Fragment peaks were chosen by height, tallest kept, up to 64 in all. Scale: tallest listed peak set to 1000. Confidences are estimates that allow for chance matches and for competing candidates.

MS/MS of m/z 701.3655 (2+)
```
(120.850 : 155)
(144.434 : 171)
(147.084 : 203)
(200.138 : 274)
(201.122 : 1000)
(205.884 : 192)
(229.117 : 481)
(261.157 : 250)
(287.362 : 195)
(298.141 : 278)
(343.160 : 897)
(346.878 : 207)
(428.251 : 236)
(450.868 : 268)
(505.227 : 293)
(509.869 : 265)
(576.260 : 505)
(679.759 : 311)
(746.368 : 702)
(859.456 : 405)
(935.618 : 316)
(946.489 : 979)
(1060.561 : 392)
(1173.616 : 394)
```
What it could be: {"DINISIAVADENK": 0.99}
Modified residues: none; Theoretical neutral mass: 1400.7147 Da; Explained intensity: 66%; Cleavages seen: 8 of 12; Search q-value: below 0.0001; Neutral mass: 1400.716 Da; Order not shown by the fragments: D1-I2, A7-V8, D10-E11, N12-K13
Peak labels:
201.122 a2
229.117 b2
261.157 y2
343.160 b3
428.251 int(INIS)
505.227 y4
576.260 y5
746.368 y7
859.456 y8
946.489 y9
1173.616 y11

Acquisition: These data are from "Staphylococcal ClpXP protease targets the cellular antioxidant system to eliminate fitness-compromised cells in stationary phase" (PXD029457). This sample is of Staphylococcus aureus origin. Digestion protease: trypsin. The data come from Orbitrap Fusion Lumos.